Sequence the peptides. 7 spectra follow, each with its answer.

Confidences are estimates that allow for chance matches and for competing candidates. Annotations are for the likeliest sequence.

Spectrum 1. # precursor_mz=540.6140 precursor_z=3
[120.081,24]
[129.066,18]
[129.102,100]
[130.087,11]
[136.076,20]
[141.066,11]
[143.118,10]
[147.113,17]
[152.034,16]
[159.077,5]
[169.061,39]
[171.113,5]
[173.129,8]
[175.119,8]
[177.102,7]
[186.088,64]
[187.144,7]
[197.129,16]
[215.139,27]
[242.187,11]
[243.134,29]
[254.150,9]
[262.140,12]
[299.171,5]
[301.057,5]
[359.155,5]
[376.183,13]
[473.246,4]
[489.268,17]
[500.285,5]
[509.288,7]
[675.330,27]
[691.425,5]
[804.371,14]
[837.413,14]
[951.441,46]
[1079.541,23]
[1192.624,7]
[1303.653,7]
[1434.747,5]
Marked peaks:
ion	m/z
y1-H2O	129.10
b2	186.09
y8	951.44
b2-NH3	169.06
internal IE	243.13
y6	675.33
internal IE-CO	215.14
immonium F	120.08
y9	1079.54
y1	147.11
y4	489.27
y7	804.37
y3	376.18
y2	262.14
internal IK	242.19
y1-NH3	130.09
y10	1192.62
y11-H2O	1303.65
y12	1434.75
y3-NH3	359.16
b3	299.17
Match: GQIEIKFEGELNDK
Certainty: 99%
Not ruled out: -

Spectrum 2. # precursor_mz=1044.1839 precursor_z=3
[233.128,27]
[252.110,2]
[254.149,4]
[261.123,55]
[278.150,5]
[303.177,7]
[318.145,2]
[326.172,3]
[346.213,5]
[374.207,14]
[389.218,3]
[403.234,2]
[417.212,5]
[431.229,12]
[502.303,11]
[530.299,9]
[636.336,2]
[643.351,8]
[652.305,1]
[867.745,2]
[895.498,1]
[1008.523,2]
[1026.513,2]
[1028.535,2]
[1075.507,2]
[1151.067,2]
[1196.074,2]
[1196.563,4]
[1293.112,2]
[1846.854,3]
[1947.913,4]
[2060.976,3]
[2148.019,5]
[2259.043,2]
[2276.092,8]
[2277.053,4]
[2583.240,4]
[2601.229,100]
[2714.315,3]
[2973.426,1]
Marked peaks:
ion	m/z
y23	2601.23
internal PY	261.12
internal PY-CO	233.13
internal PYI	374.21
a5	502.30
b5	530.30
y20	2276.09
y2	303.18
y19	2148.02
b4	417.21
b3	254.15
y17	1947.91
y23-H2O	2583.24
a4	389.22
internal PID	326.17
y18	2060.98
y24	2714.32
y16	1846.85
y21++	1196.07
y20-NH3	2259.04
y8	1008.52
y5-NH3++	318.15
y5	652.31
Match: GVPYIPIDQSLTSEAASTYESIRGYEQR
Certainty: 90%
Not ruled out: -

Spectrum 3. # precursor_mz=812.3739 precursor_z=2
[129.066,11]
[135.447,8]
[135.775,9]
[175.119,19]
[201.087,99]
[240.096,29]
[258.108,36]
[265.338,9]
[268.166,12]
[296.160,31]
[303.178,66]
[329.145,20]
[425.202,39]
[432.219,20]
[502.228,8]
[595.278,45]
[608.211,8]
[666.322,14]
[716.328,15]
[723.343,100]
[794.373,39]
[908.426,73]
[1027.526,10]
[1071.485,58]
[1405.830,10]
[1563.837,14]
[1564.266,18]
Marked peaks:
ion	m/z
y6	723.34
internal AE	201.09
y8	908.43
y2	303.18
y9	1071.49
y4	595.28
b4	425.20
y7	794.37
internal EQ	258.11
b3	296.16
internal EQ-H2O	240.10
internal AEQ	329.15
y3	432.22
y1	175.12
b6	716.33
y5	666.32
a3	268.17
internal AG	129.07
Match: (-17.03)-QLAEQYNAGAYEQR
Certainty: 99%
Not ruled out: -

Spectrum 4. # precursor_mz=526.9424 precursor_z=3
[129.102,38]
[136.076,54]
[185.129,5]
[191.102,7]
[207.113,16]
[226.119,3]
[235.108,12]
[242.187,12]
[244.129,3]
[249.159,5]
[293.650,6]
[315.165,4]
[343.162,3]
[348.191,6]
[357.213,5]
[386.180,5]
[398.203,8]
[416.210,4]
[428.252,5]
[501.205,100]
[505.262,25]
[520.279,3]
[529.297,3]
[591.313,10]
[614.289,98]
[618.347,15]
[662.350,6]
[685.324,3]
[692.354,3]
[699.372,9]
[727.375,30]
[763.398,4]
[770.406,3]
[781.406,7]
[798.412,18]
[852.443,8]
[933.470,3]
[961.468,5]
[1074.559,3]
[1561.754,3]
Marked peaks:
ion	m/z
b4	501.21
b5	614.29
immonium Y	136.08
b6	727.38
y5	505.26
b7	798.41
internal AY-CO	207.11
y6	618.35
internal LK	242.19
internal AY	235.11
y8	852.44
y2	191.10
y7	781.41
internal IAY	348.19
b3	386.18
b8	961.47
internal LKDA	428.25
internal IA	185.13
internal LKD	357.21
internal KDA	315.17
y7-H2O	763.40
internal NDL	343.16
y3-H2O	244.13
internal YLKD	520.28
b9	1074.56
Match: DRNDLIAYLKDATA
Certainty: 99%
Not ruled out: -

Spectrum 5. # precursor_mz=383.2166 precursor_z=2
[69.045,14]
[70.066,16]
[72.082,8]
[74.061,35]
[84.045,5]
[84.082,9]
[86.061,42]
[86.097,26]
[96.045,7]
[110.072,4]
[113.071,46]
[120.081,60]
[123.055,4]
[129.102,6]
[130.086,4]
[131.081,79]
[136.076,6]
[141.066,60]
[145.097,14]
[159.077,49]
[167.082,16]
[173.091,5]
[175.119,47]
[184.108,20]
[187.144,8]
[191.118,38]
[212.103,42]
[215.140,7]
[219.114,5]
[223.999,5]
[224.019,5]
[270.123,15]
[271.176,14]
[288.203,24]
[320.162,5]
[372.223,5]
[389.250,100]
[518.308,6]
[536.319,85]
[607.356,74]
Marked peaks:
ion	m/z
y3	389.25
y4	536.32
a2	131.08
y5	607.36
b2-H2O	141.07
immonium F	120.08
b2	159.08
y1	175.12
b3-H2O	212.10
internal AF-CO	191.12
immonium T	74.06
immonium L/I	86.10
y2	288.20
y2-NH3	271.18
internal TA-CO	145.10
internal TI-CO	187.14
internal TI	215.14
y4-H2O	518.31
internal TAF	320.16
internal AF	219.11
y3-NH3	372.22
internal TA	173.09
Match: GTAFTIR
Certainty: 98%
Not ruled out: -

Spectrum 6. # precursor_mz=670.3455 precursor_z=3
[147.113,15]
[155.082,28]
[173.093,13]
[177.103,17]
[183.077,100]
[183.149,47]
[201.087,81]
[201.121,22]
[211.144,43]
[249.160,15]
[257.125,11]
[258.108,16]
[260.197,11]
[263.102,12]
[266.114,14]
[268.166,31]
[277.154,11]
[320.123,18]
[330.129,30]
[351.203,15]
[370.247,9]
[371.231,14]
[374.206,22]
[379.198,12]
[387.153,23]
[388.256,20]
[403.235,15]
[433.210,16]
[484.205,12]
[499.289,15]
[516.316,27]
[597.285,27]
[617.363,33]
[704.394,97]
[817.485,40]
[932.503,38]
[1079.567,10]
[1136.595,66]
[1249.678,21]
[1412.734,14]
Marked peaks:
ion	m/z
b2-H2O	183.08
y6	704.39
b2	201.09
y10	1136.60
internal PL-CO	183.15
internal PL	211.14
y7	817.49
y8	932.50
y5	617.36
internal GPL	268.17
b3	330.13
internal GP	155.08
y4	516.32
b6	597.29
b4	387.15
internal PLY	374.21
y11	1249.68
y3	388.26
internal GFD	320.12
internal AEG	258.11
internal LGFD	433.21
y1	147.11
internal LY-CO	249.16
y4-NH3	499.29
y3-NH3	371.23
y12	1412.73
a2	173.09
b5	484.21
internal FD	263.10
y2	260.20
internal QQ	257.13
internal LY	277.15
y9	1079.57
y3-H2O	370.25
Match: (+42.01)-SAEGPLYLGFDLSTQQLK
Certainty: 99%
Not ruled out: -

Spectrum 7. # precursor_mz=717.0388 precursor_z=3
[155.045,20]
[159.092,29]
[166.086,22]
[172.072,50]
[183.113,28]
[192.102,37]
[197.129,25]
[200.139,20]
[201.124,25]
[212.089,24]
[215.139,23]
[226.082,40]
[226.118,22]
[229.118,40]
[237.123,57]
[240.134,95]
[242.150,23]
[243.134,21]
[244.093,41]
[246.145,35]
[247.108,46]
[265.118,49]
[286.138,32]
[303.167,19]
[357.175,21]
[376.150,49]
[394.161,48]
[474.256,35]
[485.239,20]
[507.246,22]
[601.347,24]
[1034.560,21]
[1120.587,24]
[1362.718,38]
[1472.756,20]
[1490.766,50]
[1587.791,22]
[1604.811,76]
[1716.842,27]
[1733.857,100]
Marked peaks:
ion	m/z
b14	1733.86
b13	1604.81
a2	237.12
internal GN	172.07
b12	1490.77
b2	265.12
b3-H2O	376.15
b3	394.16
b2-H2O	247.11
internal NE	244.09
internal NE-H2O	226.08
y2-NH3	229.12
b11	1362.72
y2	246.15
y3-NH3	286.14
b14-NH3	1716.84
b9	1120.59
internal EL-CO	215.14
internal LQ	242.15
b13-NH3	1587.79
b4	507.25
internal NEI	357.18
internal EL	243.13
internal ELQN	485.24
b12-H2O	1472.76
y3	303.17
Match: YTELKKDLEELQNEIGNI
Certainty: 99%
Not ruled out: -

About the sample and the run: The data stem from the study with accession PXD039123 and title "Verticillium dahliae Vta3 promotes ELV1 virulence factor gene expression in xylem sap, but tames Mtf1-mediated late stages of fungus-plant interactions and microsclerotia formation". The sample analysed here came from Verticillium dahliae JR2. Enzyme: trypsin. Instrument of acquisition: Q Exactive HF. Fragment m/z values are singly charged equivalents where a charge could be assigned, and as recorded otherwise.